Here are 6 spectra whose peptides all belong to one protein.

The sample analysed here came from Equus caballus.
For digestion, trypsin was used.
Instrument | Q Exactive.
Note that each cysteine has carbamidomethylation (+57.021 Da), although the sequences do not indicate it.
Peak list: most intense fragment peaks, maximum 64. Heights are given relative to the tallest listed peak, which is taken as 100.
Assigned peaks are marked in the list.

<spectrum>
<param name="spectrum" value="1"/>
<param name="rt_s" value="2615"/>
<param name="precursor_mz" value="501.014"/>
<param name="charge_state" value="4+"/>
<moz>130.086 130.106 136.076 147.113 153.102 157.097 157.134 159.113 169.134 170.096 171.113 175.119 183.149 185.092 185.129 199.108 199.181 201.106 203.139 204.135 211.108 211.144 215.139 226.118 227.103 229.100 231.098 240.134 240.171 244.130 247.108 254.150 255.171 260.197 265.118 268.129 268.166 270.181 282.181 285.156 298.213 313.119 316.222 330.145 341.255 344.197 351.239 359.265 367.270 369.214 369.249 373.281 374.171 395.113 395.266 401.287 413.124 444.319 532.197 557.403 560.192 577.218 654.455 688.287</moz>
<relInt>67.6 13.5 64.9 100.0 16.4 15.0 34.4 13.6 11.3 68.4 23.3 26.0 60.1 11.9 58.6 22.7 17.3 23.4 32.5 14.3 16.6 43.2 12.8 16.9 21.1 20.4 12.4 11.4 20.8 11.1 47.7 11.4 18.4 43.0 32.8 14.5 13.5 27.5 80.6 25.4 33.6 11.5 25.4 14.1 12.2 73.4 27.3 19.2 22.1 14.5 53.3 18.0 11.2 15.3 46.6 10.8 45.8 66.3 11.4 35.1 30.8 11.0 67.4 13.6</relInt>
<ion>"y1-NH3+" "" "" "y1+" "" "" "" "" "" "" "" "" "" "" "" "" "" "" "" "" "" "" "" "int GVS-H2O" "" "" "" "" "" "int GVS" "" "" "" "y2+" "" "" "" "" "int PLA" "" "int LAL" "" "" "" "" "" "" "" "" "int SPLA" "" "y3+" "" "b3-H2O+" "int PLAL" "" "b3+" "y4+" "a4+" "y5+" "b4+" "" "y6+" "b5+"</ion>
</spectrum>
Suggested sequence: CDHFKPMSTGVSPLALIK
Chance of being right: 0.99

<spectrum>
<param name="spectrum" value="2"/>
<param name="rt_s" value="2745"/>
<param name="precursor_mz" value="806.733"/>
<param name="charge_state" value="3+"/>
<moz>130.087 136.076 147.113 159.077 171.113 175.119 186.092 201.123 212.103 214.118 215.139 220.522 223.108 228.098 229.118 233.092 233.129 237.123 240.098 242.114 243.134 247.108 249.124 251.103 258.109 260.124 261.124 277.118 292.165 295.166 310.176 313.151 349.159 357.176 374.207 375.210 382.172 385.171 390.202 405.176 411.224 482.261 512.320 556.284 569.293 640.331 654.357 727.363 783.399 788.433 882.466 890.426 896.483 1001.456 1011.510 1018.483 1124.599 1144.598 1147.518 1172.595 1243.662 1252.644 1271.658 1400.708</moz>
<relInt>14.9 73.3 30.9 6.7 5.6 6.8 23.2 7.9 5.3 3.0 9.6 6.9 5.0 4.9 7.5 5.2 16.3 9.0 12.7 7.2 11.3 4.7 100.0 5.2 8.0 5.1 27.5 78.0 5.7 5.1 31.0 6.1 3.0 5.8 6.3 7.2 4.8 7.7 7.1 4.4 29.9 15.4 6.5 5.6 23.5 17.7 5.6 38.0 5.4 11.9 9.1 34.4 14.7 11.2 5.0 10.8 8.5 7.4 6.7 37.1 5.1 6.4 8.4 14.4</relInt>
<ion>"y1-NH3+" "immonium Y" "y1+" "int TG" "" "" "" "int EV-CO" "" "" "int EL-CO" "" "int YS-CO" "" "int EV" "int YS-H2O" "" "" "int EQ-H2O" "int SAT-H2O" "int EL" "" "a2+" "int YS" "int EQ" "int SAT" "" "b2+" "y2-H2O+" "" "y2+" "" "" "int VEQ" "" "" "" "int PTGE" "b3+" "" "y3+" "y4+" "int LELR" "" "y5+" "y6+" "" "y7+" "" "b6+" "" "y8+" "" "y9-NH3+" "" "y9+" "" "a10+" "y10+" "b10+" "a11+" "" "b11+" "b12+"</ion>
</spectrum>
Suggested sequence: FELELRPTGEVEQYSASATYK
Chance of being right: 0.99

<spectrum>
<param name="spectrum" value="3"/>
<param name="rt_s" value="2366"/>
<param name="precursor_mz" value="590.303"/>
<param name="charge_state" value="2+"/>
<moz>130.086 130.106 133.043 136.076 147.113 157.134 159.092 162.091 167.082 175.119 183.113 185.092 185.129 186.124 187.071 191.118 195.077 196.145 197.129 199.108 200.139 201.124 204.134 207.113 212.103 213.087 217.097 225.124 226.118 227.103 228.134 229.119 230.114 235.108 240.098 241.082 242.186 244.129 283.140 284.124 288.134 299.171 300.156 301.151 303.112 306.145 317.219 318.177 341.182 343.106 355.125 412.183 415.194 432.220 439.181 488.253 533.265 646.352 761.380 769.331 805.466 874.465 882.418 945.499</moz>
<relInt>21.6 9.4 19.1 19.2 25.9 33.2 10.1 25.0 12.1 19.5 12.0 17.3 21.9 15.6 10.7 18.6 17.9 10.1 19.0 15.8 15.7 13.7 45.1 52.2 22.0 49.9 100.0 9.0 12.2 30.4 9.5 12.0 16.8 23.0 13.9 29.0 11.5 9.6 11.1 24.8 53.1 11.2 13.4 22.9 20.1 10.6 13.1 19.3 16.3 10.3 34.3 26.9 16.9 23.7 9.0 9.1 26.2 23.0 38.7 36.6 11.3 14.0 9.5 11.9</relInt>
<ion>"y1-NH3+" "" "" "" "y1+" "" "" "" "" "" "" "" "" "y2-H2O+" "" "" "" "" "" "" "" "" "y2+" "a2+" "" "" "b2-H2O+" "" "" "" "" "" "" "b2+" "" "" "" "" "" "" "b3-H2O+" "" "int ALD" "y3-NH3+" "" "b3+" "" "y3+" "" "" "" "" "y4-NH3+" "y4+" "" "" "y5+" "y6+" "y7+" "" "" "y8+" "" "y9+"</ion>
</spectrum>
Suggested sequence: FSALDLTNNGK
Chance of being right: 0.99

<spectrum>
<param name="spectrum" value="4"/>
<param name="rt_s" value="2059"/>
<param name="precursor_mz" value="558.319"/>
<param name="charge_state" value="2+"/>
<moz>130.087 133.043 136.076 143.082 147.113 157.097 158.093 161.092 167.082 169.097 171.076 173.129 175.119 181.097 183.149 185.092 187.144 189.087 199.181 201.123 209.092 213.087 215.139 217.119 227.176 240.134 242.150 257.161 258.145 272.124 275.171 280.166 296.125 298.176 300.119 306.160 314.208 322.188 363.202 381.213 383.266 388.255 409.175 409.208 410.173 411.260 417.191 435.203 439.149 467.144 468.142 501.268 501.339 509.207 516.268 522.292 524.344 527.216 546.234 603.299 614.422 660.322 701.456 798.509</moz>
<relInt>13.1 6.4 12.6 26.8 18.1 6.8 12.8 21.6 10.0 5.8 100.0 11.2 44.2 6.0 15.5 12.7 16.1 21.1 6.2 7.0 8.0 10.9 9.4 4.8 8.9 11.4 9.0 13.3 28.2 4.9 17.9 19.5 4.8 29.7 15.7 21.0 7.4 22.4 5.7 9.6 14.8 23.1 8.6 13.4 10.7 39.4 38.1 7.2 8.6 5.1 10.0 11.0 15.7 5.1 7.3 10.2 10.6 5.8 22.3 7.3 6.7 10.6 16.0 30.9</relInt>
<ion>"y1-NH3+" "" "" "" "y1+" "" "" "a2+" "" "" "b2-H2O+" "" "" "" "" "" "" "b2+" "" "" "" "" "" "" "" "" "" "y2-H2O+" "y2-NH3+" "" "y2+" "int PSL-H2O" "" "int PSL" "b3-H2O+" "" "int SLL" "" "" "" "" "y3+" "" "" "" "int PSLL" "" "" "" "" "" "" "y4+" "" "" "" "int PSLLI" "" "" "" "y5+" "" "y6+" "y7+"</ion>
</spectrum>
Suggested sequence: STEPSLLIQK
Chance of being right: 0.99

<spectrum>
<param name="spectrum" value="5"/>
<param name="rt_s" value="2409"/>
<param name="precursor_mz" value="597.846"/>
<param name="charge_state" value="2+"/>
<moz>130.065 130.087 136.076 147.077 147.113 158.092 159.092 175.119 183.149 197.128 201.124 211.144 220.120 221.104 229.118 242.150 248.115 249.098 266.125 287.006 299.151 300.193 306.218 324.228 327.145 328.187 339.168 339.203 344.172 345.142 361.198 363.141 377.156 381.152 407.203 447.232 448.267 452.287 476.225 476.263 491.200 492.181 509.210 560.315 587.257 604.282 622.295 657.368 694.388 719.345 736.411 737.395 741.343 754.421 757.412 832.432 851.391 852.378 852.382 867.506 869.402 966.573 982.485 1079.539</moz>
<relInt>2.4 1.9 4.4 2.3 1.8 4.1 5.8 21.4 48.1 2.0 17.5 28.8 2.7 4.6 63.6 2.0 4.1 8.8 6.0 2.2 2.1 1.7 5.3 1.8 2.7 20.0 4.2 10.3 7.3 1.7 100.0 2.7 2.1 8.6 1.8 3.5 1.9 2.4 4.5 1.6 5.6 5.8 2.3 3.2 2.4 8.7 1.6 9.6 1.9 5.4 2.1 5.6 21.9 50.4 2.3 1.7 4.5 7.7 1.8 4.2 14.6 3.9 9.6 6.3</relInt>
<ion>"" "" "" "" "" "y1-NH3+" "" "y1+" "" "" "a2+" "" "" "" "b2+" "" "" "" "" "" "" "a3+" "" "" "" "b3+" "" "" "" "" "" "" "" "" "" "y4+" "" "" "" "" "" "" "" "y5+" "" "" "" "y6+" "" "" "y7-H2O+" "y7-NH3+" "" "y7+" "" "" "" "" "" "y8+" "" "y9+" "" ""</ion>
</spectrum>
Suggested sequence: VEVIPPLTGNR
Chance of being right: 0.99

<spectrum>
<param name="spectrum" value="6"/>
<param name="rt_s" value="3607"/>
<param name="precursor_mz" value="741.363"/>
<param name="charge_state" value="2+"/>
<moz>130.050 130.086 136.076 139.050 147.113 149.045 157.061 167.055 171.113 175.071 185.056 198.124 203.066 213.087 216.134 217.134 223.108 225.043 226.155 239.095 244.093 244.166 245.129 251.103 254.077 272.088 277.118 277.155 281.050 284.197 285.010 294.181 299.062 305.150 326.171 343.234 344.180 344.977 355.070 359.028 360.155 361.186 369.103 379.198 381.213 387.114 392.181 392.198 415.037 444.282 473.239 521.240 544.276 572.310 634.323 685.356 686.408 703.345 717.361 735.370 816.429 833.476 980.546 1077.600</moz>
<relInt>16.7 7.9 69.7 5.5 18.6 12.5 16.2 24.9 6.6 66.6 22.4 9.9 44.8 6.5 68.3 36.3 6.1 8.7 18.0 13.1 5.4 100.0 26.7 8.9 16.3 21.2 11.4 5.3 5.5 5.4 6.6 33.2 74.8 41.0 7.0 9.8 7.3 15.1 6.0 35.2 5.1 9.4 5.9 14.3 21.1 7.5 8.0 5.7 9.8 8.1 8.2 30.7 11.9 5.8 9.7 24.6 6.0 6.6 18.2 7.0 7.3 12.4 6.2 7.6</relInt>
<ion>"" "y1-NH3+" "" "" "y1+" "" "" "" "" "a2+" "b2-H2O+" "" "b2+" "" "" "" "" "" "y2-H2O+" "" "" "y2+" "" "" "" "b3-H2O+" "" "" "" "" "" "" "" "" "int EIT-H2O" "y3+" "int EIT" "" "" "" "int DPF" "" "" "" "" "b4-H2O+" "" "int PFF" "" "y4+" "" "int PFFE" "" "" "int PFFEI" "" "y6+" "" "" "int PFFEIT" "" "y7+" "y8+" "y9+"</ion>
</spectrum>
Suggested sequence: DSSDPFFEITVPK
Chance of being right: 0.99

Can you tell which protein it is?
Apolipoprotein B (APOB, A0A3Q2HRX3).